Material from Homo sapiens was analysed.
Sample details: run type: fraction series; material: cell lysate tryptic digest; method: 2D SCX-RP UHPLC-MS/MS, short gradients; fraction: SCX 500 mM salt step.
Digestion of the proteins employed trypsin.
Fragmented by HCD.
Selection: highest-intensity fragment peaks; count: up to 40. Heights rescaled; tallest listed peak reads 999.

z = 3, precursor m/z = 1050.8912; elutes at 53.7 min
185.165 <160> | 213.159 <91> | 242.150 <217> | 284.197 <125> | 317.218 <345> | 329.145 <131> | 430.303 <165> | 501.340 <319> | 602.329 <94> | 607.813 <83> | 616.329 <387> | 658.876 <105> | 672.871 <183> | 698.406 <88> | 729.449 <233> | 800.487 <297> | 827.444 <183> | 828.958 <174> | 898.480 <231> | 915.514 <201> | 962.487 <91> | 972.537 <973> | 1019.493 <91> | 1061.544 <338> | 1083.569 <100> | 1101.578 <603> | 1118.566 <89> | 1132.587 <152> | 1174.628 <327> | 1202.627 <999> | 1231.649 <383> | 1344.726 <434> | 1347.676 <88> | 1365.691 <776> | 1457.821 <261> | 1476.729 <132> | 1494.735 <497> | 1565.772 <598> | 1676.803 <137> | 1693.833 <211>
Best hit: IVGNKWEAYLGLLQAEYTEGDALDALGLK
ID confidence: near certain, 99%
Monoisotopic mass: 3149.6285 Da
Bond coverage: 21 of 28
Ion assignments: 185.165 [a2], 213.159 [b2], 242.150 [int. LQ], 284.197 [int. LGL], 317.218 [y3], 329.145 [int. QAE], 430.303 [y4], 501.340 [y5], 607.813 [b11-NH3²⁺], 616.329 [b11²⁺], 672.871 [b12²⁺], 698.406 [b6], 729.449 [y7], 800.487 [y8], 827.444 [b7], 828.958 [b15²⁺], 898.480 [b8], 915.514 [y9], 972.537 [y10], 1061.544 [b9], 1083.569 [y11-H2O], 1101.578 [y11], 1118.566 [b20²⁺], 1174.628 [b10], 1202.627 [y12], 1231.649 [b11], 1344.726 [b12], 1347.676 [y13-H2O], 1365.691 [y13], 1457.821 [b13], 1476.729 [y14-H2O], 1494.735 [y14], 1565.772 [y15], 1676.803 [y16-NH3], 1693.833 [y16]